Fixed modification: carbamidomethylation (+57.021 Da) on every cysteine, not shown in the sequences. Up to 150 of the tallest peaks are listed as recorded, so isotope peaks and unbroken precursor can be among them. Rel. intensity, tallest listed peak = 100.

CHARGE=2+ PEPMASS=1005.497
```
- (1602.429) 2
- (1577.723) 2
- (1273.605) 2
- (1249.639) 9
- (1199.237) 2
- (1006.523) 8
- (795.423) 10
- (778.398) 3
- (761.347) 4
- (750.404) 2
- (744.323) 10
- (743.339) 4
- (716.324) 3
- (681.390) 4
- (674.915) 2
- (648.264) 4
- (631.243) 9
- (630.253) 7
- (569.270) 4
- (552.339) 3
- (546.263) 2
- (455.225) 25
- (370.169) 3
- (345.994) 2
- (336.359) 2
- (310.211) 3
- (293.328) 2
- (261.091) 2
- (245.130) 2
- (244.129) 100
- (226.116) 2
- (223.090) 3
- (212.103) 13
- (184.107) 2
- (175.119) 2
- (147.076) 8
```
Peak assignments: 147.076 y1 +Q, 244.129 y2 +P, 455.225 y4 +PN, 569.270 y5 +N, 1249.639 y11, 648.264 b6, 761.347 b7 +I, 370.169 b4-H2O, 630.253 b6-H2O, 631.243 b6-NH3, 743.339 b7-H2O, 744.323 b7-NH3, 184.107 internal NP-CO, 212.103 internal NP, 261.091 internal ME, 310.211 internal IPV, 552.339 internal PVLLE, 245.130 y2 isotope
Best hit: ANTTMEIPVLLEENPNPQ
Estimated confidence: 0.90
Formula: C86H140N22O31S
Monoisotopic mass: 2008.9776 Da
Share of listed intensity explained: 80%
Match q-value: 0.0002
From protein: PDZ domain-containing protein (NVIE_002040, A0A060HMI8)
Residues: 138-155
Species: Nitrososphaera viennensis
Precursor neutral mass: 2008.979 Da

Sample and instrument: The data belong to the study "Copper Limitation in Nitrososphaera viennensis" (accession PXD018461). The specimen is from Nitrososphaera viennensis EN76. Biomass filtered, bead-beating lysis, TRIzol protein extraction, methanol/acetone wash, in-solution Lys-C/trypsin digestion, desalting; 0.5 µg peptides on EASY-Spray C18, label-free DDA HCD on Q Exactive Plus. Sample conditions: strain: EN76; material: cells; treatment: copper limitation (TETA chelator); time: 13 days; extract: TRIzol protein extract. Enzyme used for proteolysis: trypsin. Instrument of acquisition: Q Exactive Plus. Fragment peaks have been charge-reduced to 1+ wherever their charge could be determined.